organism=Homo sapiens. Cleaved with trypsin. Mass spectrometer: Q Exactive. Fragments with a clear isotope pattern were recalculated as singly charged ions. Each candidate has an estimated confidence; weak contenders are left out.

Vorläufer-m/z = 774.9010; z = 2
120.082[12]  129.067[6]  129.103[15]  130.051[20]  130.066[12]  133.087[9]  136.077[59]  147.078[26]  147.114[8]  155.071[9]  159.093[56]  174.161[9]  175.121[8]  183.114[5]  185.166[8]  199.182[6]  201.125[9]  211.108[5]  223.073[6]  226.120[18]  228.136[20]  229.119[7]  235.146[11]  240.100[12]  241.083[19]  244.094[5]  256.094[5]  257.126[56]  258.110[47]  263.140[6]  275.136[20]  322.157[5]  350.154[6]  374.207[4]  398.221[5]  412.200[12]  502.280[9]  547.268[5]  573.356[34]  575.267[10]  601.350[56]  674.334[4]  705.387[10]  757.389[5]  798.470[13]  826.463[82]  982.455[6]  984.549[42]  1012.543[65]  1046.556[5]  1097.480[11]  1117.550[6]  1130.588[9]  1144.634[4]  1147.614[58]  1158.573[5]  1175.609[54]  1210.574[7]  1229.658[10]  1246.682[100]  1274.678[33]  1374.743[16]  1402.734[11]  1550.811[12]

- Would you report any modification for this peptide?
  No, none.

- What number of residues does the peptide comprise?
  Residues: 12.

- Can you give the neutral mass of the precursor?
  Applying (m/z − 1.00728) × 2 yields 1547.787 Da.

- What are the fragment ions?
  y1: 147.078
y2: 275.136
y3: 374.207
b4: 502.280
b5: 601.350
b7: 826.463
b8: 1012.543
b9: 1175.609
b10: 1274.678
b11: 1402.734
y1-H2O: 129.067
y1-NH3: 130.051
y2-H2O: 257.126
y2-NH3: 258.110
b9-NH3: 1158.573
a5: 573.356
a7: 798.470
a8: 984.549
a9: 1147.614
a10: 1246.682
a11: 1374.743
internal PQ: 226.120
internal VQ: 228.136
internal YV-CO: 235.146
internal YV: 263.140
internal WY-CO: 322.157
internal WY: 350.154
internal PQW: 412.200
internal PQWY: 575.267
internal PQWYV: 674.334
immonium F: 120.082
immonium Y: 136.077
immonium W: 159.093

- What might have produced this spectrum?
  RPTFVPQWYVQQ (very strong, 99%)

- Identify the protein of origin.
  Zinc finger CCCH-type antiviral protein 1 (ZC3HAV1, Q7Z2W4), residues 682 to 693.

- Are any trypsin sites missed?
  No, none.

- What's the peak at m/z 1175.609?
  The signal at m/z 1175.609 corresponds to b9, namely the first 9 residues (RPTFVPQWY), charge 1+.

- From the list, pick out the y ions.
  y1, y2 and y3.